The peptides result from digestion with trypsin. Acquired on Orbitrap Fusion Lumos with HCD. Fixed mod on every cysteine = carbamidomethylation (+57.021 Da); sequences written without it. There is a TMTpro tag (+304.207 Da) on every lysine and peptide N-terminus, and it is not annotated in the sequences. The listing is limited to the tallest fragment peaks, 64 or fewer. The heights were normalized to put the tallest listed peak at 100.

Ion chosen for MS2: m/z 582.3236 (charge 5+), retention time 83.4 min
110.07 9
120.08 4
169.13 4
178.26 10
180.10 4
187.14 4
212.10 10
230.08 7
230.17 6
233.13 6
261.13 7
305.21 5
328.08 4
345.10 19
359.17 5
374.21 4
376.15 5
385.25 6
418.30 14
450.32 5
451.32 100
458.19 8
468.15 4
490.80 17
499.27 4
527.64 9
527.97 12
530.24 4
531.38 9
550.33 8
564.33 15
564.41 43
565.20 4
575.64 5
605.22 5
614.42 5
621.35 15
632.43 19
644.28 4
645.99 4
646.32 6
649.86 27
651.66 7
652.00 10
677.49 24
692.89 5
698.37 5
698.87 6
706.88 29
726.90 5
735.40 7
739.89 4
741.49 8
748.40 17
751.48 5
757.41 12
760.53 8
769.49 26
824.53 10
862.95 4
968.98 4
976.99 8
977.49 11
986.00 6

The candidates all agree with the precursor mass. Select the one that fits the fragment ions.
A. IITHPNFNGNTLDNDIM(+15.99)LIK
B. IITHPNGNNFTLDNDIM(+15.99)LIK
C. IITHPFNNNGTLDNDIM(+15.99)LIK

Chosen: A (IITHPNFNGNTLDNDIM(+15.99)LIK). Number of matched b and y ions: 16 for A, 13 for B and 14 for C.

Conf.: confident
Assignments:
110.07	immonium H
120.08	immonium F
212.10	internal PN
230.08	internal DN
233.13	internal IM(+15.99)-CO
261.13	internal IM(+15.99)
305.21	whole tag
345.10	internal DND
359.17	internal PNF
374.21	internal IM(+15.99)L
376.15	internal DIM(+15.99)
385.25	b4++
418.30	b1+
451.32	y1+
458.19	internal LDND
490.80	b6++
530.24	internal PNFNG
531.38	b2+
564.33	b7++
564.41	y2+
614.42	b3-H2O+
621.35	b8++
632.43	b3+
644.28	internal PNFNGN
649.86	b9++
677.49	y3+
698.37	b10-NH3++
698.87	b10-NH3++ isotope
706.88	b10++
741.49	a4+
748.40	b11-H2O++
751.48	b4-H2O+
757.41	b11++
760.53	y4-CH4SO+
769.49	b4+
824.53	y4+
862.95	b13-NH3++
976.99	b15-H2O++
977.49	b15-NH3++
986.00	b15++